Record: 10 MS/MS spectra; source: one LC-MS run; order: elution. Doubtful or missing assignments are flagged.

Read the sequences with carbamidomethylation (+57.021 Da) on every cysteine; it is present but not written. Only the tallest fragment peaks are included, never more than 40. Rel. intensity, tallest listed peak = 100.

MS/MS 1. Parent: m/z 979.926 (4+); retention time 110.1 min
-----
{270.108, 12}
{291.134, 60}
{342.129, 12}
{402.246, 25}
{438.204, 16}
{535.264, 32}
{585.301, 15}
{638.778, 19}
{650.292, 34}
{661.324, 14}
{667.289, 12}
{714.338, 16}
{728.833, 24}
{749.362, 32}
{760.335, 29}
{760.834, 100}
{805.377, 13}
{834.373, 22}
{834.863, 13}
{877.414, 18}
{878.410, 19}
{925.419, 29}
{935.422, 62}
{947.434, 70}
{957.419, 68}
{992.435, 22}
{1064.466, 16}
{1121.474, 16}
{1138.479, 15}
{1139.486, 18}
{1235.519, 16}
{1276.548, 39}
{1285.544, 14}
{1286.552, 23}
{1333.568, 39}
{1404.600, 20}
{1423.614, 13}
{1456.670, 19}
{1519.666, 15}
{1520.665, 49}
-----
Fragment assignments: 535.26 -> y_4 | 650.29 -> y_5 +D | 749.36 -> y_6 +V | 878.41 -> y_7 +E | 935.42 -> y_8 +G | 1064.47 -> y_9 +E | 1276.55 -> y_11 +PD | 638.78 -> y_11^2+ | 1333.57 -> y_12 +G | 667.29 -> y_12^2+ | 1404.60 -> y_13 +A | 585.30 -> b_5 | 714.34 -> b_6 +E | 877.41 -> b_7 +Y | 992.44 -> b_8 +D | 1121.47 -> b_9 +E | 1235.52 -> b_10 +N | 805.38 -> b_13^2+ +KFV | 270.11 -> internal-GPD | 342.13 -> internal-PDE
Sequences that fit:
1) RVDVDEYDENKFVDEEDGGDGQAGPDEGEVDSCLR as its M+1 isotope | 0.85
Modifications: only the fixed ones
Bond coverage: 16 of 34
Organism: Taeniopygia guttata

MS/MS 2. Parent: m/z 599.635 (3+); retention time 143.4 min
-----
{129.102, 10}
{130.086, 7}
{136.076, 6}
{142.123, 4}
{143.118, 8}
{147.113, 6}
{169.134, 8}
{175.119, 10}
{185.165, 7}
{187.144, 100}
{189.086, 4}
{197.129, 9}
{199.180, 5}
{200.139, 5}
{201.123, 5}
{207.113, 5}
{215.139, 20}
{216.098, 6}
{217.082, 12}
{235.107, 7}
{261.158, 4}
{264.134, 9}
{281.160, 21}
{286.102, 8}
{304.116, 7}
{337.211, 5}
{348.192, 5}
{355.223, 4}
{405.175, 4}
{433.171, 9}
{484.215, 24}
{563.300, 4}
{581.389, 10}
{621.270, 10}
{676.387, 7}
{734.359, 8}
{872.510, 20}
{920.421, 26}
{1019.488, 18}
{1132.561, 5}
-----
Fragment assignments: 175.12 -> y_1 +R | 484.22 -> y_4 +PD[Dehydrated]D | 621.27 -> y_5 +H | 734.36 -> y_6 +L | 920.42 -> y_8 +GE | 1019.49 -> y_9 +V | 215.14 -> b_2 +TL | 197.13 -> b_2-H2O | 187.14 -> a_2 | 189.09 -> internal-SE-CO | 201.12 -> internal-LS | 207.11 -> internal-SF-CO | 217.08 -> internal-SE | 235.11 -> internal-SF | 261.16 -> internal-FI | 286.10 -> internal-SES-H2O | 304.12 -> internal-SES | 348.19 -> internal-SFI
Sequences that fit:
1) TLSESFIVGELHPD[Dehydrated]DR | 0.45
2) TLSESFIVGELHPDD[Dehydrated]R | 0.45
Organism: Taeniopygia guttata

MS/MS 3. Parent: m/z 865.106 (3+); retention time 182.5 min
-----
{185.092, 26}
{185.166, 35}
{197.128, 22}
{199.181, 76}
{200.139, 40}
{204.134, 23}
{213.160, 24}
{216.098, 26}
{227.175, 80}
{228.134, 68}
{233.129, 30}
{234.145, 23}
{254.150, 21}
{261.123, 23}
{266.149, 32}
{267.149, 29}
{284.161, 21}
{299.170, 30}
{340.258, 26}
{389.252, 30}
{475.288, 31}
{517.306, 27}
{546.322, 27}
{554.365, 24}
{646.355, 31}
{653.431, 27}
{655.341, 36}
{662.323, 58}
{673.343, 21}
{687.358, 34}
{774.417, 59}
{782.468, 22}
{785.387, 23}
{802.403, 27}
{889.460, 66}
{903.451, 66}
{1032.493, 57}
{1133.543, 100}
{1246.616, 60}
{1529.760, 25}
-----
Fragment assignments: 389.25 -> y_3 +TLR | 517.31 -> y_4 +Q | 646.36 -> y_5 +E | 774.42 -> y_6 +Q | 903.45 -> y_7 +E | 1032.49 -> y_8 +E | 1133.54 -> y_9 +T | 673.34 -> y_11^2+ +VL | 1529.76 -> y_13 +PS | 228.13 -> b_2 +LN | 299.17 -> b_3 +A | 655.34 -> b_6 +EQV | 802.40 -> b_7 +F | 1246.62 -> b_11 | 785.39 -> b_7-NH3 | 200.14 -> a_2 | 185.09 -> internal-PS | 185.17 -> internal-VL-CO | 213.16 -> internal-VL | 233.13 -> internal-PY-CO | 261.12 -> internal-PY | 266.15 -> internal-PSV-H2O | 284.16 -> internal-PSV
Sequences that fit:
1) LNAEQVFPYPSVLTEEQEQTLR as its M+2 isotope | 0.99
Modifications: none
Bond coverage: 13 of 21

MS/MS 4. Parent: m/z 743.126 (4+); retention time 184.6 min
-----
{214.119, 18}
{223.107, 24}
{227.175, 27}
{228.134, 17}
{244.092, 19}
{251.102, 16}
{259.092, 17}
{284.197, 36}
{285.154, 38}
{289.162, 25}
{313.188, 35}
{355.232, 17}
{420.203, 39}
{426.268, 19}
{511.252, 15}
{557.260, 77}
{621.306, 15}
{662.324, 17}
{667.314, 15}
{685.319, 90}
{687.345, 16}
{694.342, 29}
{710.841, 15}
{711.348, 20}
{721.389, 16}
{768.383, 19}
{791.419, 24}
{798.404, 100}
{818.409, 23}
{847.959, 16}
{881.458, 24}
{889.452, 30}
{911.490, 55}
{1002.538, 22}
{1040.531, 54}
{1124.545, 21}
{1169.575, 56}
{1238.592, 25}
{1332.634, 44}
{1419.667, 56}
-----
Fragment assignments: 289.16 -> y_2 +NR | 420.20 -> y_3 +M | 557.26 -> y_4 +H | 685.32 -> y_5 +Q | 798.40 -> y_6 +I | 911.49 -> y_7 +I | 1040.53 -> y_8 +E | 1169.58 -> y_9 +E | 1332.63 -> y_10 +Y | 1419.67 -> y_11 +S | 313.19 -> b_3 +VVN | 214.12 -> internal-VN | 223.11 -> internal-SY-CO | 227.18 -> internal-II | 228.13 -> internal-LN | 244.09 -> internal-NE | 251.10 -> internal-SY | 259.09 -> internal-EE | 285.15 -> internal-NGL | 355.23 -> internal-IIQ
Sequences that fit:
1) VVNGLAQHFLNENLSYEEIIQHMNR as its M+1 isotope | 0.80

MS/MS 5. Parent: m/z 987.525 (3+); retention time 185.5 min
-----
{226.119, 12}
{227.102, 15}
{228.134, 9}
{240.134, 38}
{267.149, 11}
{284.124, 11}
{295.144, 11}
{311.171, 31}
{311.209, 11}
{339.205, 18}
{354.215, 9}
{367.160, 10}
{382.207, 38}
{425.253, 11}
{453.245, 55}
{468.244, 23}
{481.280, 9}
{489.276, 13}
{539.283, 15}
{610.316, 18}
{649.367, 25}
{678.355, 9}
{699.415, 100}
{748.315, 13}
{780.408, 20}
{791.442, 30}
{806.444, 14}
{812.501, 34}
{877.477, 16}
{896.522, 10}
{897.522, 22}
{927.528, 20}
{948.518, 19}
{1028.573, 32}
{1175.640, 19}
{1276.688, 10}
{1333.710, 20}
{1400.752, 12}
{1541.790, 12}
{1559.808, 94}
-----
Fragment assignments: 489.28 -> y_4 | 699.42 -> y_6 +PI | 812.50 -> y_7 +I | 927.53 -> y_8 +D | 1028.57 -> y_9 +T | 1175.64 -> y_10 +F | 1276.69 -> y_11 +T | 1333.71 -> y_12 +G | 1559.81 -> y_14 +PE | 780.41 -> y_14^2+ | 240.13 -> b_3 +AAP | 311.17 -> b_4 +A | 382.21 -> b_5 +A | 453.25 -> b_6 +A | 678.36 -> b_9 +PGA | 791.44 -> b_10 +I | 1400.75 -> b_17 | 1541.79 -> y_14-H2O | 354.22 -> a_5 | 425.25 -> a_6 | 226.12 -> internal-APG | 227.10 -> internal-PE | 228.13 -> internal-NI | 284.12 -> internal-PEG | 339.21 -> internal-PGAI | 468.24 -> internal-PAAVE | 539.28 -> internal-PAAVEA
Sequences that fit:
1) AAPAAAPGAIPAAVEAAPEGTFTDIPISNIR as its M+1 isotope | 0.99
Modifications: none
Bond coverage: 15 of 30
Organism: Taeniopygia guttata

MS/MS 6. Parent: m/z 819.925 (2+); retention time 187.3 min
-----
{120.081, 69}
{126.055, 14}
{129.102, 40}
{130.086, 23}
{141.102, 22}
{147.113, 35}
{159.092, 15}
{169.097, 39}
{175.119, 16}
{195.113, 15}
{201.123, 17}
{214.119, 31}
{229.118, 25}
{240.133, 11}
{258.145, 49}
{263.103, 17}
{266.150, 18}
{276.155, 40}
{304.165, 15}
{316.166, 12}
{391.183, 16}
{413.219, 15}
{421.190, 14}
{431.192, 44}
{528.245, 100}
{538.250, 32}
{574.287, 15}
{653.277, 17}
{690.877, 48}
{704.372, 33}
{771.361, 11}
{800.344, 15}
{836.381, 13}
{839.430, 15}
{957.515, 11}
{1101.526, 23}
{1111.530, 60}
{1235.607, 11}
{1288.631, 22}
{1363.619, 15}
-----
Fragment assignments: 175.12 -> y_1 +R | 1235.61 -> y_10 | 304.17 -> b_3 +GVF | 129.10 -> a_2 | 120.08 -> immonium F | 159.09 -> immonium W
Sequences that fit:
1) GVFVYASWEDVLPR as its M+1 isotope | 0.20
2) KAHDNWLTARAAER | 0.15

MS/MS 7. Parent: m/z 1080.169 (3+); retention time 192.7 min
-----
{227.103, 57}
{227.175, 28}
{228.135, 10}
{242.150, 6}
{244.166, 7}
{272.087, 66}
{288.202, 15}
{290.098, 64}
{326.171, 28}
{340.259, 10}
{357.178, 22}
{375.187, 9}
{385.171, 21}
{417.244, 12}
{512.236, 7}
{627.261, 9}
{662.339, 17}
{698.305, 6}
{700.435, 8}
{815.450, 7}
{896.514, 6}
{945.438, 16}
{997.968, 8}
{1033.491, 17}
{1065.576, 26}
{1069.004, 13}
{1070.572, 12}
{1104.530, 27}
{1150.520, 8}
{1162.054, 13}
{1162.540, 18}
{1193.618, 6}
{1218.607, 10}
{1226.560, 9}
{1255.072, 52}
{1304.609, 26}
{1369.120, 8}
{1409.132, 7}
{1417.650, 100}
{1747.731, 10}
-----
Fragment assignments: 288.20 -> y_2 +LR | 417.24 -> y_3 +E | 1162.54 -> y_9 | 997.97 -> y_17^2+ | 1033.49 -> y_18^2+ +A | 1069.00 -> y_19^2+ +A | 1104.53 -> y_20^2+ +A | 1162.05 -> y_21^2+ +D | 1226.56 -> y_22^2+ +E | 1255.07 -> y_23^2+ +G | 1304.61 -> y_24^2+ +V | 1369.12 -> y_25^2+ +E | 1417.65 -> y_26^2+ +P | 290.10 -> b_3 +SDS | 1409.13 -> y_26-NH3^2+ | 272.09 -> b_3-H2O | 385.17 -> b_4-H2O | 227.10 -> internal-PE | 326.17 -> internal-PEV | 512.24 -> internal-PEVGE | 627.26 -> internal-PEVGED
Sequences that fit:
1) SDSIPEVGEDAAATVSMAETLSEEERDELR as its M+2 isotope | 0.90
Modifications: none
Bond coverage: 14 of 29
Organism: Taeniopygia guttata

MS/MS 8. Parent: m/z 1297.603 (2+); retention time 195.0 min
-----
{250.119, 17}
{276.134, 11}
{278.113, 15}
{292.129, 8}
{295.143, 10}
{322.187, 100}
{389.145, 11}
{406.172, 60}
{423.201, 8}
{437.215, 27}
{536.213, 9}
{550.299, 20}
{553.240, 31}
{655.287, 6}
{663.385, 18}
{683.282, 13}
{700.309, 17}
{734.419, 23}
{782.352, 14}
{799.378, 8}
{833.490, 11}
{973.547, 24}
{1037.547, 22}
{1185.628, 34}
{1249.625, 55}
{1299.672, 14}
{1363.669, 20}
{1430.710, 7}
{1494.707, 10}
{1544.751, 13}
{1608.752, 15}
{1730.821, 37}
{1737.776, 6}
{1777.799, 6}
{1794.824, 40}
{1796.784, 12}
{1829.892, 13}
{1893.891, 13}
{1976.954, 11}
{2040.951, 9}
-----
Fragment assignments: 322.19 -> y_2 +FR | 437.22 -> y_3 +D | 550.30 -> y_4 +L | 663.39 -> y_5 +L | 734.42 -> y_6 +A | 833.49 -> y_7 +V | 1037.55 -> y_9 +GM[Oxidation] | 1249.63 -> y_11 +PD | 1363.67 -> y_12 +N | 1494.71 -> y_13 +M | 1608.75 -> y_14 +N | 1794.82 -> y_16 +GE | 1893.89 -> y_17 +V | 2040.95 -> y_18 +F | 278.11 -> b_2 +NY | 406.17 -> b_3 +Q | 553.24 -> b_4 +F | 700.31 -> b_5 +F | 799.38 -> b_6 +V | 973.55 -> y_9-CH4SO | 1185.63 -> y_11-CH4SO | 1299.67 -> y_12-CH4SO | 1430.71 -> y_13-CH4SO | 1544.75 -> y_14-CH4SO | 1730.82 -> y_16-CH4SO | 1777.80 -> y_16-NH3 | 1829.89 -> y_17-CH4SO | 1976.95 -> y_18-CH4SO | 389.15 -> b_3-NH3 | 536.21 -> b_4-NH3 | 683.28 -> b_5-NH3 | 782.35 -> b_6-NH3 | 250.12 -> a_2 | 276.13 -> internal-QF | 292.13 -> internal-YQ | 295.14 -> internal-FF | 423.20 -> internal-QFF
Sequences that fit:
1) NYQFFVGENMNPDGM[Oxidation]VALLDFR as its M+1 isotope | 0.99
Modifications: oxidation on M15
Bond coverage: 16 of 21
Organism: Taeniopygia guttata

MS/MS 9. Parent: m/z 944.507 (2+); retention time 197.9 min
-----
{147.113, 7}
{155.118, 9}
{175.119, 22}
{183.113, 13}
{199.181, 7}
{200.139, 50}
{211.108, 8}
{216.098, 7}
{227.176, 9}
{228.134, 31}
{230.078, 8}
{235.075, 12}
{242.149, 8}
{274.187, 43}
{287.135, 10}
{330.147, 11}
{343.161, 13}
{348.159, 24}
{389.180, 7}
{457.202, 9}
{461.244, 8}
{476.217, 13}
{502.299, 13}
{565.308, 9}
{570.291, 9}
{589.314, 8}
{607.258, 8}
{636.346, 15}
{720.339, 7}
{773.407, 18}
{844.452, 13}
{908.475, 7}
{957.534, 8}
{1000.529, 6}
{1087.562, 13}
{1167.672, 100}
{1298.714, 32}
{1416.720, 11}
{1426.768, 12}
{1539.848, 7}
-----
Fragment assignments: 175.12 -> y_1 +R | 274.19 -> y_2 +V | 502.30 -> y_4 +LD | 844.45 -> y_7 +NLD | 957.53 -> y_8 +L | 1167.67 -> y_10 +PL | 1298.71 -> y_11 +M | 1426.77 -> y_12 +Q | 1539.85 -> y_13 +L | 348.16 -> b_3 +ISM[Oxidation] | 461.24 -> b_4 +L | 720.34 -> b_6 +QM | 183.11 -> b_2-H2O | 330.15 -> b_3-H2O | 199.18 -> internal-LL-CO | 200.14 -> internal-LN-CO | 227.18 -> internal-LL | 228.13 -> internal-LN | 235.08 -> internal-SM[Oxidation] | 242.15 -> internal-LQ | 343.16 -> internal-NLD | 476.22 -> internal-SM[Oxidation]LQ
Sequences that fit:
1) ISM[Oxidation]LQMPLLNLDLDVR as its M+1 isotope | 0.99
Modifications: oxidation on M3
Bond coverage: 9 of 15
Organism: Taeniopygia guttata

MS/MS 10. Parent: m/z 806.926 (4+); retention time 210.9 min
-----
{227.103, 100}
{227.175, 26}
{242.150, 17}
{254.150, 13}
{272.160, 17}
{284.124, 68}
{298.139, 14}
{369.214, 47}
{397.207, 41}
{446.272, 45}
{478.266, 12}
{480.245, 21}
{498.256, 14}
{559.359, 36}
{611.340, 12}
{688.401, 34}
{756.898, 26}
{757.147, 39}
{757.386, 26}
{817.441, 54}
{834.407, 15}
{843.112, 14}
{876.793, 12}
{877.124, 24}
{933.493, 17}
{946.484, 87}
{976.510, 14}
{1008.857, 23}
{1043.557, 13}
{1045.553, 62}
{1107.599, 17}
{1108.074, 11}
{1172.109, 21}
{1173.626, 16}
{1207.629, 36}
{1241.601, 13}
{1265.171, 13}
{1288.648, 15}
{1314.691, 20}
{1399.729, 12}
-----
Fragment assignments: 446.27 -> y_4 | 559.36 -> y_5 +I | 688.40 -> y_6 +E | 817.44 -> y_7 +E | 946.48 -> y_8 +E | 1045.55 -> y_9 +V | 1107.60 -> y_19^2+ | 1172.11 -> y_20^2+ +E | 1207.63 -> y_21^2+ +A | 843.11 -> y_22^3+ +L | 1314.69 -> y_23^2+ +T | 876.79 -> y_23^3+ | 1399.73 -> y_25^2+ +GL | 933.49 -> y_25^3+ | 976.51 -> y_26^3+ +E | 1008.86 -> y_27^3+ +P | 756.90 -> y_27^4+ | 227.10 -> internal-PE | 254.15 -> internal-GLT-H2O | 272.16 -> internal-GLT | 284.12 -> internal-PEG | 298.14 -> internal-APE | 397.21 -> internal-PEGL | 498.26 -> internal-PEGLT | 611.34 -> internal-PEGLTL | 757.15 -> y_27^4+ iso1 | 877.12 -> y_23^3+ iso1
Sequences that fit:
1) GAAPEGLTLAEEEELRAELAKVEEEIGTLR as its M+1 isotope | 0.99
Modifications: none
Bond coverage: 14 of 29
Organism: Taeniopygia guttata

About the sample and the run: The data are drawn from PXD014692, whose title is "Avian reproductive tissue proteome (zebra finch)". The sample material stems from Taeniopygia guttata. The sample: run type: fraction series; extract: RIPA buffer protein extract, SDS-PAGE in-gel tryptic digest. Enzyme used for proteolysis: trypsin. Data were collected with HCD fragmentation on Q Exactive.